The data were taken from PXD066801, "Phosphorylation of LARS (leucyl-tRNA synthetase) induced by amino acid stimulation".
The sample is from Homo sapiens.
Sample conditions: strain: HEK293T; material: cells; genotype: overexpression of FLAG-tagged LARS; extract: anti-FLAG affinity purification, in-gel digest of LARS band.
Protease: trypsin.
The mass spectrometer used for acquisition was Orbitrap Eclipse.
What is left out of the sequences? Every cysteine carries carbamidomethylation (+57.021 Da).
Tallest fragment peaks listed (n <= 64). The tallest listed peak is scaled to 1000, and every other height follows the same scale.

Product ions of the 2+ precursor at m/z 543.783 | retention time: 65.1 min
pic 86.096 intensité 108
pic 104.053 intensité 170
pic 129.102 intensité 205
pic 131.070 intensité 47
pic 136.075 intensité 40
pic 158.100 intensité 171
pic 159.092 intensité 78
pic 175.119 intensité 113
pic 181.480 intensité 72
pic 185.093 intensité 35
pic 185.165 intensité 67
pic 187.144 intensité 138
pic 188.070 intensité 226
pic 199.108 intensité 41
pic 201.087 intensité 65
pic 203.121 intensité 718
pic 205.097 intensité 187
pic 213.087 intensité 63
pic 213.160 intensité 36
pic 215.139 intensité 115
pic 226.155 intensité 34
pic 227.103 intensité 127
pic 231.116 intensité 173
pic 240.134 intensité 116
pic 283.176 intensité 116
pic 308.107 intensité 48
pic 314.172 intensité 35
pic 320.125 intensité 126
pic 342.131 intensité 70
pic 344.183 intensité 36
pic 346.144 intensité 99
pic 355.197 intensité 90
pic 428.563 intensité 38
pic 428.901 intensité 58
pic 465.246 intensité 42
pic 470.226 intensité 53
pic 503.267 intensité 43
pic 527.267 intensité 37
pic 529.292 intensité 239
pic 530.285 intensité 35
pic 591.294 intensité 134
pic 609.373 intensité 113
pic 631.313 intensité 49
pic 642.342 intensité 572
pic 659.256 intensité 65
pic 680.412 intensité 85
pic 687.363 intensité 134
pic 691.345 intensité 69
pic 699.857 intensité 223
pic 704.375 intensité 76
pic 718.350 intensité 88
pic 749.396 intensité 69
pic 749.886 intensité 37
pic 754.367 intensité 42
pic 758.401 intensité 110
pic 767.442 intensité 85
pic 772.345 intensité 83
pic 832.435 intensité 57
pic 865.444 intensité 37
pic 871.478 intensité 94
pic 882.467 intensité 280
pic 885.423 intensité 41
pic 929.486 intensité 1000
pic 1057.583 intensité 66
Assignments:
205.097	y1 +W
320.125	y2 +D
226.155	b2 +KP
283.176	b3 +G
609.373	b6 +INV
680.412	b7 +A
767.442	b8 +S
882.467	b9 +D
865.444	b9-NH3
86.096	L/I immonium
159.092	W immonium
Top candidate: KPGINVASDW
Match confidence: secure
Chemical formula: C49H75N13O15
Calculated mass: 1085.5506 Da
Share of listed intensity explained: 16%
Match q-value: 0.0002
Protein: Neutral alpha-glucosidase AB (GANAB, Q14697)
Species: Homo sapiens
Termini: one end was not made by the enzyme